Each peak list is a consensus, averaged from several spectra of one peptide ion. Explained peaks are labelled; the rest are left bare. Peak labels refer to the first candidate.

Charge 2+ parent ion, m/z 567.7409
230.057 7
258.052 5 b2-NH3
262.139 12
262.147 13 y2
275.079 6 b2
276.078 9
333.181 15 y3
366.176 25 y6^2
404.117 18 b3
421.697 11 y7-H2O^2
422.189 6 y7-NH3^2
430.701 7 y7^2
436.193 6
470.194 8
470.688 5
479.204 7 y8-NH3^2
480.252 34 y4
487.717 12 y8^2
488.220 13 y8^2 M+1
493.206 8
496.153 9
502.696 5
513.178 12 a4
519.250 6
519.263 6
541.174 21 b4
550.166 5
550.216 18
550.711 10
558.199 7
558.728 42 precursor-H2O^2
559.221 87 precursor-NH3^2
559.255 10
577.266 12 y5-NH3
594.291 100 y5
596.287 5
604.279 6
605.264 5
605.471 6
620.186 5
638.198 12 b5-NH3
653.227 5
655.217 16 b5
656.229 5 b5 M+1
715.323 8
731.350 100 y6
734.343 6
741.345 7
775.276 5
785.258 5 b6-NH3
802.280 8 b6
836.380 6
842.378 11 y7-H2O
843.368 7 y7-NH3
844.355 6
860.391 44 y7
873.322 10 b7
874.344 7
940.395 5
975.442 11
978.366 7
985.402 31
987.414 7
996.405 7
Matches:
#1 C[+57.0215]NEHNFASR (very high, 99%)
Modifications: carbamidomethylation on C1 | Molecular formula: C45H67N17O16S | Intensity explained: 71% | Order taken from the database: S8-R9

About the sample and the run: The biological material was derived from Zea mays. Fragment ions were generated by CID.